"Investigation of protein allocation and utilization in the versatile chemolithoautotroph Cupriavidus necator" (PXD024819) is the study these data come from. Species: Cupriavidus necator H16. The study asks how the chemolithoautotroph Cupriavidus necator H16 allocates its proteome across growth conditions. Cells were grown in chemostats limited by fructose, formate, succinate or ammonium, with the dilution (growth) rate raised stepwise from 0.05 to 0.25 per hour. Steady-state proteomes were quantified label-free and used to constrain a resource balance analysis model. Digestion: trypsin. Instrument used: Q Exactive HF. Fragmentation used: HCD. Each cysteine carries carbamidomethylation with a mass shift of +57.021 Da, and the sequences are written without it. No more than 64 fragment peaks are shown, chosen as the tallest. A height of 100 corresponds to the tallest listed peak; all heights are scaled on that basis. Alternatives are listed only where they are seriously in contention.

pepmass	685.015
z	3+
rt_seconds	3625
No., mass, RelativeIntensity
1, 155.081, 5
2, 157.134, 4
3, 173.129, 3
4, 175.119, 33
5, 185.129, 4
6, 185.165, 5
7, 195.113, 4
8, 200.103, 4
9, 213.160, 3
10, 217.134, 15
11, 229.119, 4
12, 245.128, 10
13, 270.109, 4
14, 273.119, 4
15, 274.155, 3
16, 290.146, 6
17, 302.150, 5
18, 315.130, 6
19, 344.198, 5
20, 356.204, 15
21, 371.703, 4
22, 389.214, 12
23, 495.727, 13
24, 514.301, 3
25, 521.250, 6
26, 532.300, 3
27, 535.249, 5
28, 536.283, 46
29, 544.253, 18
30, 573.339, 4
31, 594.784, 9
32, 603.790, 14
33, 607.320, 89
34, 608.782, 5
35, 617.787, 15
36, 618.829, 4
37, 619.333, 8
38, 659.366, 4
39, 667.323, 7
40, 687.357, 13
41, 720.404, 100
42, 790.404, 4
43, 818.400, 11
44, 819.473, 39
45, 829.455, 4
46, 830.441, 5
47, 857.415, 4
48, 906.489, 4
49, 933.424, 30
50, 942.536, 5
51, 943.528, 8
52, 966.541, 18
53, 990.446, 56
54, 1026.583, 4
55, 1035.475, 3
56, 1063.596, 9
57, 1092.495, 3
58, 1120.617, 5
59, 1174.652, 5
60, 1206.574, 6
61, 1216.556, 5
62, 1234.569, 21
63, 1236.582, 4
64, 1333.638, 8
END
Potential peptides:
1. AQRPSFMDGPFVLAFVDR 99%
PTMs: none
Bond coverage: 14 of 17
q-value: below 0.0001
Neutral mass: 2052.023 Da
What each peak is: 155.081 internal-GP, 157.134 internal-LA-CO, 175.119 y1+, 185.129 internal-LA, 185.165 internal-VL-CO, 195.113 y3++, 200.103 b2+, 213.160 internal-VL, 217.134 internal-PF-CO, 245.128 internal-PF, 270.109 internal-DGP, 273.119 y2-NH3+, 290.146 y2+, 302.150 internal-GPF, 344.198 internal-PFV, 356.204 b3+, 389.214 y3+, 495.727 b9++, 532.300 y9++, 535.249 b10-H2O++, 536.283 y4+, 544.253 b10++, 607.320 y5+, 608.782 b11-H2O++, 617.787 b11++, 659.366 a6+, 667.323 b12++, 687.357 b6+, 720.404 y6+, 790.404 a7+, 818.400 b7+, 819.473 y7+, 933.424 b8+, 966.541 y8+, 990.446 b9+, 1063.596 y9+, 1120.617 y10+, 1206.574 a11+, 1216.556 b11-H2O+, 1234.569 b11+, 1333.638 b12+